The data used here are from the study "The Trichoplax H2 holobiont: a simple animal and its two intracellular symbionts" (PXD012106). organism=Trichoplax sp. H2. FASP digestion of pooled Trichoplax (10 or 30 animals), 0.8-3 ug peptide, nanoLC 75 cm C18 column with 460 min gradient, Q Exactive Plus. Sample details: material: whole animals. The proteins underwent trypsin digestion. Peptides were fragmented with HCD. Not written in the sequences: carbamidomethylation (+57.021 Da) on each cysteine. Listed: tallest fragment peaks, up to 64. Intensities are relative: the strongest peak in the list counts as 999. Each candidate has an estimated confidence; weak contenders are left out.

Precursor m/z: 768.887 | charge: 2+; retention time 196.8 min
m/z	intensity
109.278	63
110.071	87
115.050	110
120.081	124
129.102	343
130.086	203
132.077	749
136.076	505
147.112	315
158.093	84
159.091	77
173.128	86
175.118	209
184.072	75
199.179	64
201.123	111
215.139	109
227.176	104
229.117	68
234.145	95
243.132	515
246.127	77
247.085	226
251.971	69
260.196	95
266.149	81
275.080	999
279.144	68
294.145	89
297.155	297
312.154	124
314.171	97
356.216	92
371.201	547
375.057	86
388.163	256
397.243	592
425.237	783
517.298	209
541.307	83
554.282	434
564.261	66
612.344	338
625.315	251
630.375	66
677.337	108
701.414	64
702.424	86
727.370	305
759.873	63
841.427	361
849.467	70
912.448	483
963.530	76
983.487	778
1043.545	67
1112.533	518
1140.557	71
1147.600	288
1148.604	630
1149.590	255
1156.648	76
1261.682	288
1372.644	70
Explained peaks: 147.11 (y1 +K), 234.15 (y2 +S), 371.20 (y3 +H), 541.31 (y5 +GI), 612.34 (y6 +A), 727.37 (y7 +D), 912.45 (y9 +AN), 983.49 (y10 +A), 1112.53 (y11 +E), 312.15 (b3 +[Gln->pyro-Glu]-QSL), 425.24 (b4 +L), 554.28 (b5 +E), 625.32 (b6 +A), 129.10 (y1-H2O), 130.09 (y1-NH3), 294.15 (b3-H2O), 1372.64 (b14-H2O), 397.24 (a4), 759.87 (precursor-H2O++), 173.13 (internal SL-CO), 199.18 (internal LL-CO), 201.12 (internal SL), 215.14 (internal LE-CO), 227.18 (internal LL), 243.13 (internal LE), 314.17 (internal LEA), 356.22 (internal LLE), 110.07 (immonium H)
Potential peptides:
* [Gln->pyro-Glu]-QSLLEAANDAGIHSK	high, 99%
PTMs: cyclisation to pyroglutamate on the N-terminus
Explained intensity: 52%
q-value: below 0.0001
From protein: FERM domain-containing protein (TRIADDRAFT_19795, B3RHY4)